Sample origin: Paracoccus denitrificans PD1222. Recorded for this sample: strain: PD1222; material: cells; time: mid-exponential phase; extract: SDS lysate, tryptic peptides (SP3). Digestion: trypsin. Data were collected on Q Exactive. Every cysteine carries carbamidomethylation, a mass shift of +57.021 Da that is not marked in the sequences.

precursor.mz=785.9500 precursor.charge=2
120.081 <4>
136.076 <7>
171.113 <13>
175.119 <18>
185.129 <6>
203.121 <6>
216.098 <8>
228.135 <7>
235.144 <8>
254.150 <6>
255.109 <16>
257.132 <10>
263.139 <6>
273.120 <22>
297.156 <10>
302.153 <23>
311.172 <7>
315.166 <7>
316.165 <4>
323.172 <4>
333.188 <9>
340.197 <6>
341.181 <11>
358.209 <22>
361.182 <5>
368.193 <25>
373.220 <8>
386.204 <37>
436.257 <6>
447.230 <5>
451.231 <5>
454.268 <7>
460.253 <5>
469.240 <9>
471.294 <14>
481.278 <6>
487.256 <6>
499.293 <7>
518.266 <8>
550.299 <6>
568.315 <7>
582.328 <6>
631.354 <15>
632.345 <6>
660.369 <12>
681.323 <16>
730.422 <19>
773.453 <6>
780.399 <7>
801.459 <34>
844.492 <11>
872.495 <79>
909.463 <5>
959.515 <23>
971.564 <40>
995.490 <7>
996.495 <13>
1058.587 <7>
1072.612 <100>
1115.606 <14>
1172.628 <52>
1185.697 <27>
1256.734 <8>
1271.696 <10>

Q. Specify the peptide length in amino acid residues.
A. 17 residues long.

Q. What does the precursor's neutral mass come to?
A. 1569.885 Da, obtained as 2 × (m/z − 1.00728).

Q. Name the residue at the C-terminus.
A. Residue: arginine (R).

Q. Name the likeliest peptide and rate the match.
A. LGGSAITVAAVNALASR 0.99

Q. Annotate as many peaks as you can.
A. b2 = 171.113, y1 = 175.119, AI internal = 185.129, GSA internal = 216.098, b3 = 228.135, GGSA internal = 273.120, b4-18 = 297.156, b4 = 315.166, y3-17 = 316.165, y3 = 333.188, a5 = 358.209, b5-18 = 368.193, b5 = 386.204, a6 = 471.294, b6-18 = 481.278, b6 = 499.293, b7-18 = 582.328, y6 = 631.354, y7 = 730.422, y8 = 801.459, y9 = 872.495, y10 = 971.564, y11 = 1072.612, y12 = 1185.697, y13 = 1256.734
Apparently also in the isolation window: VYSPAQAEADAAAISQVYASQGR (3+, m/z 785.05): b2 = 263.139, y4 = 447.230, y5 = 518.266, y7 = 780.399, y9 = 995.490